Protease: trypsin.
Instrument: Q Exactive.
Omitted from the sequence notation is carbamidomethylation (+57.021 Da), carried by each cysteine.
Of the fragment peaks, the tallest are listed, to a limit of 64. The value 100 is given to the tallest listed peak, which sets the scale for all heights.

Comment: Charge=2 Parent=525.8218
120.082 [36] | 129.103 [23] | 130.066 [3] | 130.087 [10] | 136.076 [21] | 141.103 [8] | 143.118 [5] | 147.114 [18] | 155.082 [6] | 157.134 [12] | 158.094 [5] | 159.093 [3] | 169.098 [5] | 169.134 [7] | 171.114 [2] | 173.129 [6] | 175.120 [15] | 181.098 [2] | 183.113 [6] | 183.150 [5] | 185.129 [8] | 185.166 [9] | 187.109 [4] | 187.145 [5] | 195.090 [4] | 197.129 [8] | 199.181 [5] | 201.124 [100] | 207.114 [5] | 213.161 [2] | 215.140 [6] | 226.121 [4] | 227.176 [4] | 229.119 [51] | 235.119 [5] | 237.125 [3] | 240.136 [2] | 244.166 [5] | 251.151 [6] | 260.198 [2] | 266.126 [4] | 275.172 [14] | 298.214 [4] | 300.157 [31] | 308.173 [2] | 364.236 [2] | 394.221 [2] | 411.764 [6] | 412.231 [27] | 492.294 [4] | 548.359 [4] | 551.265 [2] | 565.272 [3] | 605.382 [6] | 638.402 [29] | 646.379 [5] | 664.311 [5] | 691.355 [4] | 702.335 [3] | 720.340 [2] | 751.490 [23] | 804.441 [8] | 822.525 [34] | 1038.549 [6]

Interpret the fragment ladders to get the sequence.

From precursor m/z 525.8218 and charge 2+, the neutral mass comes to 1049.629 Da.

y ladder as read from the C-terminus, with water plus a proton (19.018) as the base:
y1 147.114: +128.096 = K
y 275.172: +128.058 = a gap, perhaps Q, or A + G
y 412.231: +137.059 = H
y 638.402: +226.171 = a gap consistent with L/I + L/I
y 751.490: +113.088 = L/I
y 822.525: +71.035 = A
Between the last y ion and the whole peptide (MH+): 228.11 = a gap, perhaps D + L/I, or E + V, or M + P

The b ions, taken from the N-terminus, build up from a proton (1.007):
b2 229.119: +228.112 = a gap, perhaps D + L/I, or E + V, or M + P
b3 300.157: +71.038 = A

Putting the steps together: {228.112}AL{226.171}H{128.058}K. This is not a full sequence. L is written for L/I.

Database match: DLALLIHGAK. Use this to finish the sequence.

The gap of 228.112 is DL, calculated 228.111.
The gap of 226.171 is LI, calculated 226.168.
The gap of 128.058 is GA, calculated 128.059.
Its calculated mass is 1049.623 Da, and the precursor gives 1049.629.

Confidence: 99%
Labelled peaks:
147.114: y1 +K
275.172: y3 +GA
412.231: y4 +H
638.402: y6 +LI
751.490: y7 +L
822.525: y8 +A
411.764: y8++
229.119: b2 +DL
300.157: b3 +A
129.103: y1-H2O
130.087: y1-NH3
394.221: y4-H2O
201.124: a2
157.134: LA-CO internal
185.129: LA internal
195.090: HG internal
199.181: LL-CO internal
227.176: LL internal
251.151: IH internal
266.126: HGA internal
298.214: LAL internal
308.173: IHG internal
364.236: LIH internal